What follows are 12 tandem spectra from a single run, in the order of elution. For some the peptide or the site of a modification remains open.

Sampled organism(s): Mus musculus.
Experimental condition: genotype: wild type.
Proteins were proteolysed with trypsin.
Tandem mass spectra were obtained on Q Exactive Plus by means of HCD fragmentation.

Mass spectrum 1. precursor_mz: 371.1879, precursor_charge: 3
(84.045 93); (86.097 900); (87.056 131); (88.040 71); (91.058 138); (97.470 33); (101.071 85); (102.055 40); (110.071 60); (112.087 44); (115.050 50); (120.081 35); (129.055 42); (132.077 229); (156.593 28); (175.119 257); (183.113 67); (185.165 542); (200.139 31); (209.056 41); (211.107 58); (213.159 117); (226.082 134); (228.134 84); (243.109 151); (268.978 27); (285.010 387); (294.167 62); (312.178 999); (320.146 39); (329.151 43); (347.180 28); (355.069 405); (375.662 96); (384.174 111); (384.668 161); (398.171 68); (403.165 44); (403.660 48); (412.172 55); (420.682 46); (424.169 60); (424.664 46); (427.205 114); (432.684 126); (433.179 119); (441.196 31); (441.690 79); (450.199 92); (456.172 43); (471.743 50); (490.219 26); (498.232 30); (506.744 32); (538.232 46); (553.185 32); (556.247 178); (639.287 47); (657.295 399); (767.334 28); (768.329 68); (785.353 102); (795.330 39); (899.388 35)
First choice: VLNQTEDHR
ID confidence: 99%
Peaks accounted for: 312.178 = y2; 86.097 = L/I immonium; 185.165 = a2; 657.295 = y5; 175.119 = y1; 556.247 = y4; 384.668 = y6-NH3²⁺; 243.109 = internal-NQ; 87.056 = N immonium; 213.159 = b2; 427.205 = y3; 384.174 = y6-H2O²⁺; 785.353 = y6; 84.045 = E-H2O immonium; 450.199 = y7²⁺; 101.071 = Q immonium; 228.134 = internal-LN; 441.690 = y7-NH3²⁺; 88.040 = D immonium; 768.329 = y6-NH3; 294.167 = y2-H2O; 110.071 = H immonium; 639.287 = y5-H2O; 538.232 = y4-H2O; 112.087 = R-NH3 immonium; 329.151 = y5²⁺; 102.055 = E immonium; 320.146 = y5-H2O²⁺; 899.388 = y7; 506.744 = y8²⁺; 200.139 = internal-LN-CO; 441.196 = y7-H2O²⁺; 498.232 = y8-NH3²⁺; 156.593 = y2²⁺

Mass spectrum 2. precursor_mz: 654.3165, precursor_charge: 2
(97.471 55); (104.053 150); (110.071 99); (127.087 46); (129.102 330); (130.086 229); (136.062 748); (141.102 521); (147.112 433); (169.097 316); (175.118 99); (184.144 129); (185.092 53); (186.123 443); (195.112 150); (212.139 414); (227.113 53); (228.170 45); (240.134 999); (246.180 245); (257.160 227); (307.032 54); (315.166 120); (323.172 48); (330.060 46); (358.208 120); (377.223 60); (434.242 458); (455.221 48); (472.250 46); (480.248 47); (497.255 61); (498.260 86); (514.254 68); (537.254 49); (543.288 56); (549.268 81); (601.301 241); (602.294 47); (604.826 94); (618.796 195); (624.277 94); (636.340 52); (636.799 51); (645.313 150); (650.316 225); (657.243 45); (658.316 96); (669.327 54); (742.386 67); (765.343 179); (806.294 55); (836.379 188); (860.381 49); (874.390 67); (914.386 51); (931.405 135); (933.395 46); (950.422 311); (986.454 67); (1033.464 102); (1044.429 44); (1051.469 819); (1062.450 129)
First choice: AK[Carbamidomethyl]TNADTDGMVK
ID confidence: 60%
Runners-up: [Carbamidomethyl]-AKTNADTDGMVK (10%); something else (30%)
Peaks accounted for (best match): 240.134 = b2-NH3; 1051.469 = y10; 434.242 = y4; 147.112 = y1; 129.102 = y1-H2O; 950.422 = y9; 246.180 = y2; 130.086 = y1-NH3; 257.160 = b2; 650.316 = y6; 618.796 = y11²⁺; 836.379 = y8; 765.343 = y7; 645.313 = parent-H2O²⁺; 104.053 = M immonium; 931.405 = b9; 1062.450 = b10; 358.208 = b3; 1033.464 = y10-H2O; 658.316 = b6; 549.268 = y5; 874.390 = b8; 377.223 = y3; 543.288 = b5; 914.386 = b9-NH3; 455.221 = b4-NH3; 933.395 = y9-NH3; 472.250 = b4; 228.170 = y2-H2O

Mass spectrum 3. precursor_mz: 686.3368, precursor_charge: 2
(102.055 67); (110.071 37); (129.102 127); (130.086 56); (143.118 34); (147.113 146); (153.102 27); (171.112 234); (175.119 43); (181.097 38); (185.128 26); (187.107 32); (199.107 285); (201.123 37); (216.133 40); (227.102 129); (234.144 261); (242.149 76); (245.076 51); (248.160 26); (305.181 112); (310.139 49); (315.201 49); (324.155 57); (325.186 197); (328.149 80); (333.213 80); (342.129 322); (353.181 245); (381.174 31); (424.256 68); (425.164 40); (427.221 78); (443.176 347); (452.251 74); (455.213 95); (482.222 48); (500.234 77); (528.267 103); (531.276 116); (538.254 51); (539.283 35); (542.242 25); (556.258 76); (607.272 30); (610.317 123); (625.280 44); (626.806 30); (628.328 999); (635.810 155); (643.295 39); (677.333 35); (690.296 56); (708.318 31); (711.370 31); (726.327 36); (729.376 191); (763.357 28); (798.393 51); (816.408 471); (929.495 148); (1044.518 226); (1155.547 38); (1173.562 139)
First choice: TPEDISTPPEGTK
ID confidence: 99%
Peaks accounted for: 628.328 = y6; 816.408 = y8; 443.176 = b4; 342.129 = internal-PED; 199.107 = b2; 171.112 = a2; 1044.518 = y10; 729.376 = y7; 635.810 = y12²⁺; 929.495 = y9; 147.113 = y1; 1173.562 = y11; 227.102 = internal-PE; 129.102 = y1-H2O; 610.317 = y6-H2O; 531.276 = y5; 305.181 = y3; 528.267 = a5; 455.213 = internal-PEDI; 328.149 = b3; 556.258 = b5; 102.055 = E immonium; 324.155 = internal-PPE; 130.086 = y1-NH3; 538.254 = b5-H2O; 245.076 = internal-ED; 798.393 = y8-H2O; 310.139 = b3-H2O; 482.222 = internal-PPEGT; 625.280 = b6-H2O; 425.164 = b4-H2O; 643.295 = b6; 1155.547 = y11-H2O; 181.097 = b2-H2O; 201.123 = internal-IS; 726.327 = b7-H2O; 677.333 = parent-H2O²⁺; 711.370 = y7-H2O; 381.174 = internal-PPEG; 626.806 = y12-H2O²⁺; 248.160 = y2; 542.242 = internal-PEDIS

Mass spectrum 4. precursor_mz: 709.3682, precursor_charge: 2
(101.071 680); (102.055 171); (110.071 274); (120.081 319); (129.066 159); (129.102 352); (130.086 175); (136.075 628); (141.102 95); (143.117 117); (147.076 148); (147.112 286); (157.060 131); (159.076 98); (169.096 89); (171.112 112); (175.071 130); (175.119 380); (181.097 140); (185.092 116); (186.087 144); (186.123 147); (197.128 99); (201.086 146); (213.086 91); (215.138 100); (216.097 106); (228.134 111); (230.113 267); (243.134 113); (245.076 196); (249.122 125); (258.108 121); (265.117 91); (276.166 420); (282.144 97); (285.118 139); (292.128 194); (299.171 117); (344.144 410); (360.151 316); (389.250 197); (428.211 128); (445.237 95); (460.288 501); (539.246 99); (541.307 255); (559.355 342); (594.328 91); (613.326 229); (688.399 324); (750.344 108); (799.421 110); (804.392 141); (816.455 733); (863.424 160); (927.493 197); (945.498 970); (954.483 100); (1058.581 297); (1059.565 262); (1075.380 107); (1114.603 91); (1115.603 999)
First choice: SSQGLEQQ[Deamidated]VAITR
ID confidence: 98%
Peaks accounted for: 1115.603 = y10; 945.498 = y8; 816.455 = y7; 101.071 = Q immonium; 460.288 = y4; 276.166 = y2; 175.119 = y1; 559.355 = y5; 688.399 = y6; 360.151 = b4; 1058.581 = y9; 230.113 = internal-EQ-CO; 613.326 = y11-H2O²⁺; 927.493 = y8-H2O; 389.250 = y3; 102.055 = E immonium; 147.076 = a2; 186.087 = internal-QG; 285.118 = b3-H2O; 157.060 = b2-H2O; 175.071 = b2; 428.211 = internal-QGLE; 258.108 = internal-EQ; 299.171 = internal-QGL; 143.117 = internal-GL-CO; 243.134 = internal-LE; 171.112 = internal-GL; 216.097 = internal-SQ; 215.138 = internal-IT; 197.128 = internal-IT-H2O

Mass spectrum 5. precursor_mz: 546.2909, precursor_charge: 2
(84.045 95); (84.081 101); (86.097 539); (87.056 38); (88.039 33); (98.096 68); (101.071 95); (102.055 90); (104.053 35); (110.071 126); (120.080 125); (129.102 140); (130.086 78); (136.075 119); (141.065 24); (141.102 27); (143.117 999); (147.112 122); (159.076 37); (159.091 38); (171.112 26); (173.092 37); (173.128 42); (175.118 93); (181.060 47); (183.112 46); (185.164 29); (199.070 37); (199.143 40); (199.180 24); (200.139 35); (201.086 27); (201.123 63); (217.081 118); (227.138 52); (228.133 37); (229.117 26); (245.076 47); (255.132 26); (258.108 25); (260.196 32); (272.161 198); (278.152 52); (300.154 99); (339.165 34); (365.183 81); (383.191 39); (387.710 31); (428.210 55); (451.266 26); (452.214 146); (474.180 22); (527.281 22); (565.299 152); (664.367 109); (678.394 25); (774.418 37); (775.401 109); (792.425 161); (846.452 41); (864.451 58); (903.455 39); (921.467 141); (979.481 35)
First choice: [Carbamidomethyl]-LEQVLSSMK
ID confidence: 85%
Runners-up: something else (15%)
Peaks accounted for: 143.117 = a1; 86.097 = L/I immonium; 272.161 = a2; 792.425 = y7; 565.299 = y5; 452.214 = y4; 921.467 = y8; 129.102 = y1-H2O; 147.112 = y1; 775.401 = y7-NH3; 664.367 = y6; 84.081 = K-NH3 immonium; 300.154 = b2; 101.071 = Q immonium; 84.045 = E-H2O immonium; 102.055 = E immonium; 365.183 = y3; 130.086 = y1-NH3; 201.123 = internal-LS; 428.210 = b3; 278.152 = y2; 183.112 = internal-LS-H2O; 173.128 = internal-LS-CO; 903.455 = y8-H2O; 774.418 = y7-H2O; 228.133 = internal-QV; 200.139 = internal-QV-CO; 104.053 = M immonium; 387.710 = y7-H2O²⁺; 171.112 = b1; 258.108 = internal-EQ; 527.281 = b4

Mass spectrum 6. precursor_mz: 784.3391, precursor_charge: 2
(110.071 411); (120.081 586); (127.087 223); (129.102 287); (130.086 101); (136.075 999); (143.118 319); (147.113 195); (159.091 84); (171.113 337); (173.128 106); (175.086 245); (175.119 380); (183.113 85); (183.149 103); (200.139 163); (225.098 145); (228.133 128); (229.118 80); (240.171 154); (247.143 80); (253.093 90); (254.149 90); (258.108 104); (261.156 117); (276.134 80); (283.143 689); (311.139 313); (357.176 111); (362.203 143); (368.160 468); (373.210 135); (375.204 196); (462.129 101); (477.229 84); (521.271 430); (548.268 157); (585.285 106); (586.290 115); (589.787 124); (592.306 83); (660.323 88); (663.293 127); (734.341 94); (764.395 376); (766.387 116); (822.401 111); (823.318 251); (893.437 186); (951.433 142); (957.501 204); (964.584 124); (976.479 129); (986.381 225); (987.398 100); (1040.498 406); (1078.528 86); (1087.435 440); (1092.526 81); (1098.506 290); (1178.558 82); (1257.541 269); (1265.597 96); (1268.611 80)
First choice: YFGLTYC[Carbamidomethyl]DADSQK
ID confidence: 99%
Peaks accounted for: 136.075 = Y immonium; 283.143 = a2; 120.081 = F immonium; 368.160 = b3; 1087.435 = y9; 311.139 = b2; 129.102 = y1-H2O; 1257.541 = y11; 823.318 = y7; 986.381 = y8; 147.113 = y1; 548.268 = y5; 362.203 = y3; 663.293 = y6; 462.129 = internal-C[Carbamidomethyl]DAD; 130.086 = y1-NH3; 477.229 = y4

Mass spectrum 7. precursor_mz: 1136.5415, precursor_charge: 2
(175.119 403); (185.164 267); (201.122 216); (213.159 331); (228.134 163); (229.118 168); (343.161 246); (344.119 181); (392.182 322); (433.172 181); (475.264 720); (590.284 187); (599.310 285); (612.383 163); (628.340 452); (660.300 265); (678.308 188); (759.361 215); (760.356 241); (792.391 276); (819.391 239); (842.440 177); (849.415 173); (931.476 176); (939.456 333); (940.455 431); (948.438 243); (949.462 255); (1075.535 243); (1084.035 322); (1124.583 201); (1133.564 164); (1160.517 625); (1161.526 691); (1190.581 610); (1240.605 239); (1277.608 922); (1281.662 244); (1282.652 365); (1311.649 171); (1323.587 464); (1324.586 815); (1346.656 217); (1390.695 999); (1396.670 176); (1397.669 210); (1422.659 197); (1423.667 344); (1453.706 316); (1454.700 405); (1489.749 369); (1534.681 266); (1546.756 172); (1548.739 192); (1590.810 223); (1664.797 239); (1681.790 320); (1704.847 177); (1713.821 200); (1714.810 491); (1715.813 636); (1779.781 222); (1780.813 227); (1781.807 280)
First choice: AGVN[Deamidated]YTLQVYPDEGYHISDK via the M+2 peak
ID confidence: 75%
Runners-up: AGVNYTLQ[Deamidated]VYPDEGYHISDK via the M+2 peak (5%); something else (20%)
Peaks accounted for (best match): 1324.586 = y11+i; 1161.526 = y10+i; 1160.517 = y10; 1190.581 = b11-NH3; 1323.587 = y11; 1423.667 = y12+i; 599.310 = y5; 343.161 = b4; 948.438 = y8; 819.391 = y7; 1422.659 = y12; 228.134 = b3

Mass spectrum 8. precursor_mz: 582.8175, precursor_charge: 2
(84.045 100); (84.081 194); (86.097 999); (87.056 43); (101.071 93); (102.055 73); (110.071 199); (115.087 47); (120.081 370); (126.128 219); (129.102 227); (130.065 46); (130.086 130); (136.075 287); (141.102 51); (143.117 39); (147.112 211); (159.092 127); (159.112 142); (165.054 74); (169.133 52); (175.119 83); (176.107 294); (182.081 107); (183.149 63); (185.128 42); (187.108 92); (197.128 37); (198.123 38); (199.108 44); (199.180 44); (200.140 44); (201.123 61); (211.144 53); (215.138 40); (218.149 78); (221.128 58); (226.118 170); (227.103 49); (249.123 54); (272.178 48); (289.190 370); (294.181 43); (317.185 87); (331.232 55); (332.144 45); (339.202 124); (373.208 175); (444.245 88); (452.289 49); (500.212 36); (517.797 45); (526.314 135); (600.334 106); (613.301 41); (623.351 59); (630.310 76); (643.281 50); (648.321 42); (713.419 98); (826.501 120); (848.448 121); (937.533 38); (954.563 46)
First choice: KSTTVTEATAR
ID confidence: 40%
Runners-up: something else (60%)
Peaks accounted for: 289.190 = a3; 84.081 = K-NH3 immonium; 848.448 = y8; 600.334 = b6-H2O; 84.045 = E-H2O immonium; 317.185 = b3; 175.119 = y1; 630.310 = y6-H2O; 102.055 = E immonium; 199.108 = b2-NH3; 648.321 = y6; 198.123 = b2-H2O

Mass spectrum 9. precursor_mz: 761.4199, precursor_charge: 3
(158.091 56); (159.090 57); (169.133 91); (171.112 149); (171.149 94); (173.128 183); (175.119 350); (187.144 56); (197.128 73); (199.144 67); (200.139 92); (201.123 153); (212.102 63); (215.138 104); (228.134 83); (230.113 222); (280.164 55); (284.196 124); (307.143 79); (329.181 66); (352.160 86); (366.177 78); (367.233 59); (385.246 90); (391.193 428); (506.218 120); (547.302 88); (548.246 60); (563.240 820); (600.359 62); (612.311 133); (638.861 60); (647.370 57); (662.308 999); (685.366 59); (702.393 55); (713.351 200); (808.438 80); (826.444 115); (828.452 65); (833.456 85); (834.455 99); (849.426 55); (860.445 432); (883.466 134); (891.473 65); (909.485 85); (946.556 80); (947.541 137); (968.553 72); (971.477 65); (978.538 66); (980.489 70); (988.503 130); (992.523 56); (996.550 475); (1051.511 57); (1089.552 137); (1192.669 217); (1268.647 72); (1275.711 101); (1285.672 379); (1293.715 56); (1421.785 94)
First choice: GLLTFVDHLPVTQVVVGDTN[Deamidated]R via the M+1 peak
ID confidence: 90%
Peaks accounted for: 662.308 = y6; 563.240 = y5; 996.550 = b9; 860.445 = y8; 391.193 = y3; 1285.672 = y12; 175.119 = y1; 230.113 = internal-TQ; 1192.669 = b11; 173.128 = internal-VT-CO; 201.123 = internal-VT; 171.112 = b2; 1089.552 = y10; 883.466 = b8; 988.503 = y9; 284.196 = b3; 506.218 = y4; 215.138 = internal-LT; 1275.711 = b12-H2O; 1421.785 = b13; 171.149 = internal-VV-CO; 200.139 = internal-QV-CO; 169.133 = internal-PV-CO; 385.246 = b4; 547.302 = b10²⁺; 352.160 = internal-VDH; 228.134 = internal-QV; 366.177 = internal-DHL; 197.128 = internal-PV; 968.553 = a9; 1268.647 = y12-NH3; 199.144 = internal-VV; 978.538 = b9-H2O; 329.181 = internal-VTQ; 971.477 = y9-NH3; 212.102 = internal-TQ-H2O; 367.233 = b4-H2O; 158.091 = y1-NH3; 1293.715 = b12; 187.144 = internal-LT-CO; 702.393 = b13-H2O²⁺

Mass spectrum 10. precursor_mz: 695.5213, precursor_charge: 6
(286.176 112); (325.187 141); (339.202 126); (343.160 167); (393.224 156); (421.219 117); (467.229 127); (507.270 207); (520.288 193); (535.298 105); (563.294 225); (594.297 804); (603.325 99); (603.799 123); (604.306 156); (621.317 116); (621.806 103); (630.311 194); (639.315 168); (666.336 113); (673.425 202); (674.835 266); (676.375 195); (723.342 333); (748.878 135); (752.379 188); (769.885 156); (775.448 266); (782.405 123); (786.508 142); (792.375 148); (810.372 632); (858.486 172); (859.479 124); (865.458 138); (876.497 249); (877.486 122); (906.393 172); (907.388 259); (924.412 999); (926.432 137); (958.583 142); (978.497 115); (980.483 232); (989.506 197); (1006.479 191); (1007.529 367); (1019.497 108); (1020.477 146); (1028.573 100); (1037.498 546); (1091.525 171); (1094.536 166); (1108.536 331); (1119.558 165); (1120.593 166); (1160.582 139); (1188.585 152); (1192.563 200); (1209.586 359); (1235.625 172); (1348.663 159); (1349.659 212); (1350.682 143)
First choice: AALPSHVVTMLDNFPTNLHPMSQLSAAITALNSESNFAR via the M+2 peak
ID confidence: 80%
Runners-up: something else (20%)
Peaks accounted for: 924.412 = y8; 594.297 = y5; 810.372 = y7; 1037.498 = y9; 1007.529 = b10; 1209.586 = y11; 723.342 = y6; 1108.536 = y10; 775.448 = b8; 907.388 = y8-NH3; 876.497 = b9; 563.294 = internal-PTNLH; 507.270 = y4; 1192.563 = y11-NH3; 989.506 = b10-H2O; 676.375 = b7; 520.288 = internal-PSHVV; 1235.625 = b12; 858.486 = b9-H2O; 906.393 = y8-H2O; 343.160 = internal-LDN; 1119.558 = b32³⁺; 393.224 = y3; 1020.477 = y9-NH3; 748.878 = b14²⁺; 421.219 = internal-PSHV; 666.336 = b13-H2O²⁺; 286.176 = internal-AIT; 1019.497 = y9-H2O

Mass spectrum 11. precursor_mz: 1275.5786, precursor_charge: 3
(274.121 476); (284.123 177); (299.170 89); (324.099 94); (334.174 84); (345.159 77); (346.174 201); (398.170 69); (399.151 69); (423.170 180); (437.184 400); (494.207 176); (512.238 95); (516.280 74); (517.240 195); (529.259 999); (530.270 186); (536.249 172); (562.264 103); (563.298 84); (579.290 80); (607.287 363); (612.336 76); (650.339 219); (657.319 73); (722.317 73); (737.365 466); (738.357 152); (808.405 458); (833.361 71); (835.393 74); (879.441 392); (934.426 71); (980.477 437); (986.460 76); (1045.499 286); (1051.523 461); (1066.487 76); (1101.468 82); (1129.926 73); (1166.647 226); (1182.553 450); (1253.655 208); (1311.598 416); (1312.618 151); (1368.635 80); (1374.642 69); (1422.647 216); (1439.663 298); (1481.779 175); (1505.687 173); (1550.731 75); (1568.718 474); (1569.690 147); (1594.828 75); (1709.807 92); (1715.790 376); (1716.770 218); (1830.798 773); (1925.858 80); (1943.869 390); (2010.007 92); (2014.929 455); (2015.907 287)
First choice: DPEERPTFEYLQGFLEDYFTATEPQYQPGENL via the M+1 peak
ID confidence: 60%
Runners-up: something else (40%)
Peaks accounted for: 529.259 = y5; 1045.499 = y9; 1716.770 = b29-NH3²⁺; 1505.687 = b12; 512.238 = y5-NH3; 1709.807 = b14; 1101.468 = b9; 657.319 = y6

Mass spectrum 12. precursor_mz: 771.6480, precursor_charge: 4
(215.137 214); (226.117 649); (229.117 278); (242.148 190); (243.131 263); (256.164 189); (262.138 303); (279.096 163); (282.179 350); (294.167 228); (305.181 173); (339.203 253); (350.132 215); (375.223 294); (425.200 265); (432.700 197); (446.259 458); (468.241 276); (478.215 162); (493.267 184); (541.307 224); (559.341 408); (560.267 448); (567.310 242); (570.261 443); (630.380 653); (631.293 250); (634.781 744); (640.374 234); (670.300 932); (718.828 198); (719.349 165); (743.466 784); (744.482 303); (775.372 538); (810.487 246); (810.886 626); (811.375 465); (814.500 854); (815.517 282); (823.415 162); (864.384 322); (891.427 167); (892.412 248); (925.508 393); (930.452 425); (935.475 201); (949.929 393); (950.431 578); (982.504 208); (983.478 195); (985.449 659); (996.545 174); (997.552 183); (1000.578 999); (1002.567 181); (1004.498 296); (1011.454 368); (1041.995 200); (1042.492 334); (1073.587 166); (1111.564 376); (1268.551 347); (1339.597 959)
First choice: RHPEETGGFQEAPLAYDAIWALALALN[Deamidated]K via the M+1 peak
ID confidence: 90%
Peaks accounted for: 1000.578 = y9; 1339.597 = b12; 670.300 = b12²⁺; 814.500 = y8; 743.466 = y7; 634.781 = b11²⁺; 985.449 = b18²⁺; 630.380 = y6; 810.886 = b15²⁺; 950.431 = b17²⁺+i; 775.372 = b14²⁺; 446.259 = y4; 560.267 = internal-PLAYD; 570.261 = b10²⁺; 559.341 = y5; 949.929 = b17²⁺; 1011.454 = b9; 282.179 = internal-APL; 1268.551 = b11; 1042.492 = b19²⁺+i; 864.384 = b8; 262.138 = y2; 375.223 = y3; 229.117 = internal-LN[Deamidated]; 631.293 = b5-H2O; 892.412 = b16²⁺; 294.167 = b2; 350.132 = internal-AYD; 1041.995 = b19²⁺; 718.828 = b13²⁺; 432.700 = b8²⁺; 256.164 = internal-ALA; 279.096 = internal-YD